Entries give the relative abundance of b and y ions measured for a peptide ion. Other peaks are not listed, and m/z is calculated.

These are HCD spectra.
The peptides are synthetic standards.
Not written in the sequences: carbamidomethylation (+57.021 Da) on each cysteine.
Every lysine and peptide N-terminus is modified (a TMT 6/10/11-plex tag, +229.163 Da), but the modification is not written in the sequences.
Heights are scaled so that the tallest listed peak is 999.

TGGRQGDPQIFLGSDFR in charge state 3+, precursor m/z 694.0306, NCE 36
175.119	70	y1+
301.185	30	b4++
322.187	350	y2+
331.218	10	b1+
451.238	999	b7++
563.794	80	b9++
581.268	40	y5+
601.362	10	b4+
620.336	60	b10++
750.412	30	b12++
778.923	20	b13++
841.420	70	y7+
879.952	120	b15++
901.469	70	b7+
953.486	20	b16++
954.504	40	y8+
1082.563	10	y9+
1126.580	10	b9+
1179.616	440	y10+

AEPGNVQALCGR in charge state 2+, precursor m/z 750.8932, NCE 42
175.119	270	y1+
232.140	150	y2+
301.207	829	b1+
392.171	130	y3+
430.250	999	b2+
505.255	120	y4+
527.303	30	b3+
576.292	140	y5+
584.324	120	b4+
698.367	579	b5+
704.351	100	y6+
797.435	200	b6+
803.419	70	y7+
917.462	40	y8+
925.494	130	b7+
974.484	70	y9+
996.531	80	b8+
1071.536	659	y10+
1109.615	20	b9+
1200.579	70	y11+

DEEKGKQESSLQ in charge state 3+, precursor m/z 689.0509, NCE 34
147.076	999	y1+
260.160	233	y2+
345.197	666	b1+
434.225	67	y4+
474.240	322	b2+
480.774	155	b4++
687.913	67	b6++
731.935	266	y9++
796.456	178	y10++
859.980	111	b9++
860.978	333	y11++
903.496	222	b10++
960.038	144	b11++
960.540	378	b4+

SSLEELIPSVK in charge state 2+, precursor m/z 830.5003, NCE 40
317.202	140	b1+
376.276	340	y1+
404.234	210	b2+
475.344	130	y2+
517.318	150	b3+
562.376	80	y3+
646.361	330	b4+
659.429	999	y4+
772.513	130	y5+
775.404	969	b5+
885.597	40	y6+
888.488	749	b6+
1001.572	290	b7+
1014.640	30	y7+
1143.682	20	y8+

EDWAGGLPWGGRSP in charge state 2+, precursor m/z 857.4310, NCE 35
116.071	50	y1+
203.103	80	y2+
359.213	240	b1+
416.225	40	y4+
473.247	130	y5+
474.240	999	b2+
659.326	70	y6+
660.319	200	b3+
731.356	170	b4+
756.379	689	y7+
788.378	90	b5+
799.899	110	b13++
845.399	470	b6+
869.463	40	y8+
926.484	70	y9+
958.483	500	b7+
983.506	180	y10+
1054.543	160	y11+
1055.536	70	b8+
1240.622	420	y12+
1241.615	240	b9+
1298.637	20	b10+
1355.649	130	y13+

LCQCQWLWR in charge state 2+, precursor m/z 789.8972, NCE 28
175.119	999	y1+
343.254	889	b1+
361.198	290	y2+
474.282	140	y3+
503.285	280	b2+
631.344	210	b3+
660.362	140	y4+
788.420	110	y5+
791.374	529	b4+
919.433	549	b5+
948.451	90	y6+
1076.509	110	y7+
1105.512	300	b6+
1218.596	450	b7+
1236.540	420	y8+
1404.675	140	b8+

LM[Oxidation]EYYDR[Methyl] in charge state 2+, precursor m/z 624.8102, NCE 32
189.135	999	y1+
304.162	20	y2+
343.254	210	b1+
467.225	20	y3+
490.290	30	b2+
619.332	130	b3+
630.288	150	y4+
759.331	50	y5+
782.396	80	b4+
906.366	50	y6+
945.459	40	b5+
1060.486	240	b6+

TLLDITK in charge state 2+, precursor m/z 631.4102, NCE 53
331.218	999	b1+
376.276	260	y1+
444.302	380	b2+
477.323	190	y2+
557.386	110	b3+
590.407	90	y3+
672.413	420	b4+
705.434	40	y4+
785.497	10	b5+
818.518	20	y5+

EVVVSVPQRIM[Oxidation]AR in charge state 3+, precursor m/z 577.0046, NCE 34
175.119	400	y1+
359.213	400	b1+
458.281	400	b2+
557.350	799	b3+
612.369	200	b9++
656.418	599	b4+
743.450	999	b5+

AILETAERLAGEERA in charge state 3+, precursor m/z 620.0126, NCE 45
246.156	420	y2+
301.207	729	b1+
375.199	549	y3+
414.291	999	b2+
451.246	90	y8++
504.241	30	y4+
515.767	30	y9++
527.375	729	b3+
557.327	140	b8++
561.263	460	y5+
601.810	90	y11++
613.869	30	b9++
632.300	420	y6+
649.388	50	b10++
656.418	639	b4+
666.331	30	y12++
677.898	130	b11++
722.873	50	y13++
742.420	160	b12++
745.384	300	y7+
757.466	230	b5+
779.415	80	y14++
806.941	70	b13++
828.503	100	b6+
957.545	100	b7+

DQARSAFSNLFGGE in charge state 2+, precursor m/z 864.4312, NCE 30
148.060	206	y1+
205.082	323	y2+
262.103	294	y3+
345.197	999	b1+
409.172	500	y4+
473.256	147	b2+
503.269	88	b7++
522.256	88	y5+
544.293	88	b3+
546.785	88	b8++
603.807	735	b9++
660.349	823	b10++
700.394	118	b4+
723.331	29	y7+
733.883	441	b11++
762.394	206	b12++
787.426	59	b5+
790.905	118	b13++
858.463	88	b6+
1005.531	59	b7+
1092.564	29	b8+
1206.606	118	b9+
1319.691	88	b10+
1383.665	59	y13+

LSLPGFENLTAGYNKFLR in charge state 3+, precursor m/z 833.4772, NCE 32
175.119	300	y1+
288.203	30	y2+
343.254	350	b1+
396.768	30	y4++
430.286	320	b2+
435.271	50	y3+
453.790	30	y5++
535.321	40	y6++
543.370	729	b3+
563.832	70	y7++
599.351	100	y8++
640.423	20	b4+
649.875	140	y9++
697.445	170	b5+
706.417	90	y10++
763.438	230	y11++
792.529	20	y4+
844.513	170	b6+
901.494	40	y13++
906.572	60	y5+
930.004	50	y14++
973.556	240	b7+
978.531	999	y15++
1032.580	50	b15++
1035.073	120	y16++
1069.636	70	y6+
1078.589	330	y17++
1087.599	240	b8+
1106.114	60	b16++
1126.657	240	y7+
1162.656	250	b17++
1197.694	200	y8+
1200.683	60	b9+
1298.742	250	y9+
1301.730	40	b10+
1372.767	20	b11+
1411.826	40	y10+
1429.789	20	b12+
1525.869	40	y11+
1654.911	20	y12+
1801.980	10	y13+
1859.001	10	y14+
1956.054	20	y15+

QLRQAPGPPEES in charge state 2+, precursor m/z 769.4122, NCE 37
106.050	20	y1+
235.092	20	y2+
358.229	300	b1+
461.188	240	y4+
462.285	150	b6++
471.313	120	b2+
490.796	729	b7++
539.322	749	b8++
558.241	999	y5+
587.848	240	b9++
615.262	100	y6+
627.414	160	b3+
652.370	919	b10++
712.315	569	y7+
716.891	779	b11++
755.473	160	b4+
783.352	100	y8+
826.510	460	b5+
923.562	60	b6+
980.584	480	b7+
1067.512	80	y10+
1077.637	20	b8+
1180.596	130	y11+
1303.732	20	b10+

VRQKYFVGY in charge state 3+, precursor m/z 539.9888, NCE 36
182.081	999	y1+
239.103	833	y2+
243.174	83	b2++
329.239	119	b1+
338.171	59	y3+
485.340	166	b2+
567.363	262	b5++
640.898	595	b6++
690.432	119	b7++
718.943	95	b8++
1005.561	71	y6+
1289.720	71	y8+